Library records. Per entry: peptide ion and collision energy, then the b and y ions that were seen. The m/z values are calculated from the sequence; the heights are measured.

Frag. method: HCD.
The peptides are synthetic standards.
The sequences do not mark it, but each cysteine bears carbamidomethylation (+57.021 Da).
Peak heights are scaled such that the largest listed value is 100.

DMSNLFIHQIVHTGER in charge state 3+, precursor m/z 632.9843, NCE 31
1189.644 [9%] = y10
1086.504 [3%] = b9
1076.560 [29%] = y9
939.501 [35%] = y8
825.939 [100%] = y14^2+
811.442 [32%] = y7
782.423 [32%] = y13^2+
725.402 [28%] = y12^2+
698.358 [37%] = y6
668.860 [70%] = y11^2+
600.298 [14%] = b10^2+
599.290 [46%] = y5
595.325 [32%] = y10^2+
561.234 [10%] = b5
538.783 [73%] = y9^2+
470.254 [4%] = y8^2+
462.231 [42%] = y4
448.150 [8%] = b4
361.183 [8%] = y3
349.683 [4%] = y6^2+
334.107 [13%] = b3
300.148 [9%] = y5^2+
247.075 [42%] = b2
175.119 [19%] = y1

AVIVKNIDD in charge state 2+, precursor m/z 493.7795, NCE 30
816.446 [100%] = y7
738.487 [6%] = b7
703.362 [88%] = y6
625.403 [10%] = b6
604.294 [90%] = y5
476.199 [6%] = y4
408.727 [13%] = y7^2+
284.197 [28%] = b3
249.072 [28%] = y2
171.113 [90%] = b2
134.045 [67%] = y1

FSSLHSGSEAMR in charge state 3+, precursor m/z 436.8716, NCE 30
987.468 [1%] = y9
874.384 [27%] = y8
737.325 [100%] = y7
650.293 [37%] = y6
593.271 [7%] = y5
581.269 [77%] = y11^2+
537.753 [28%] = y10^2+
506.239 [6%] = y4
494.237 [11%] = y9^2+
437.695 [89%] = y8^2+
377.197 [16%] = y3
306.159 [4%] = y2
235.108 [11%] = b2
189.102 [1%] = y3^2+
175.119 [15%] = y1

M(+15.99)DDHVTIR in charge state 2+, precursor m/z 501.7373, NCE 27
855.432 [25%] = y7
828.356 [10%] = b7
740.405 [40%] = y6
715.272 [11%] = b6
625.378 [61%] = y5
614.224 [30%] = b5
515.155 [38%] = b4
488.319 [85%] = y4
428.220 [22%] = y7^2+
389.251 [100%] = y3
378.097 [24%] = b3
370.706 [81%] = y6^2+
313.193 [45%] = y5^2+
288.203 [16%] = y2
263.070 [30%] = b2
175.119 [45%] = y1

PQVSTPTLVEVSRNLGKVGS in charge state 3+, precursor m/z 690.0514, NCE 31
1555.880 [3%] = y15
1458.828 [1%] = y14
1357.780 [2%] = y13
1244.696 [8%] = y12
1145.627 [12%] = y11
1016.585 [5%] = y10
986.047 [5%] = y19^2+
922.018 [35%] = y18^2+
917.516 [6%] = y9
904.007 [5%] = b17^2+
872.484 [33%] = y17^2+
839.960 [2%] = b16^2+
830.484 [2%] = y8
828.968 [12%] = y16^2+
824.451 [3%] = b8
811.449 [2%] = b15^2+
778.444 [47%] = y15^2+
754.907 [2%] = b14^2+
729.917 [2%] = y14^2+
711.367 [3%] = b7
679.394 [4%] = y13^2+
674.383 [1%] = y7
622.852 [3%] = y12^2+
573.317 [2%] = y11^2+
560.340 [2%] = y6
513.267 [5%] = b5
508.796 [2%] = y10^2+
447.256 [7%] = y5
412.219 [5%] = b4
390.235 [5%] = y4
325.187 [30%] = b3
262.140 [4%] = y3
226.119 [100%] = b2
163.071 [1%] = y2
106.050 [1%] = y1